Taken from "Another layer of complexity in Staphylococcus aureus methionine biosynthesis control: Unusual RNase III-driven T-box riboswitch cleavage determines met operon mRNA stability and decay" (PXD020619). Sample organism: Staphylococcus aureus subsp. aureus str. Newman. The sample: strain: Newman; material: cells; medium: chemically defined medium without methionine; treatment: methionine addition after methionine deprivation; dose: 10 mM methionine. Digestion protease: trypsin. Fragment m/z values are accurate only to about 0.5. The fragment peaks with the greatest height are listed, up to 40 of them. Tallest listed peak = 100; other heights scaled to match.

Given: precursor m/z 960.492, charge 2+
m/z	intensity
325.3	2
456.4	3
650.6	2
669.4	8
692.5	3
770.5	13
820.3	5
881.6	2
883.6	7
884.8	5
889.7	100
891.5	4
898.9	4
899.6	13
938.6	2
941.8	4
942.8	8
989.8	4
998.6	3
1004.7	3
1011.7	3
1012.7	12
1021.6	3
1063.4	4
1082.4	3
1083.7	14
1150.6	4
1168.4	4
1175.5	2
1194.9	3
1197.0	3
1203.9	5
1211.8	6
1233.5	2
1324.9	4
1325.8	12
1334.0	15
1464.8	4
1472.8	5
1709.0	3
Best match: YGINFNQALETGGVMLGK(+8) (0.99)
Intensity explained: 37%; Bond coverage: 11 of 17; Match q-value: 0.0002; Order not fixed by the main ion series: Y1-N4, G12-V14, G17-K18
Peak annotations: 325.3 y3, 456.4 y4, 669.4 y7, 692.5 b6-NH3, 770.5 y8, 881.6 y9-H2O, 891.5 b8-NH3, 899.6 y9, 1004.7 b9-NH3, 1012.7 y10, 1021.6 b9, 1083.7 y11, 1150.6 b10, 1211.8 y12, 1325.8 y13, 1464.8 b14, 1472.8 y14, 1709.0 b16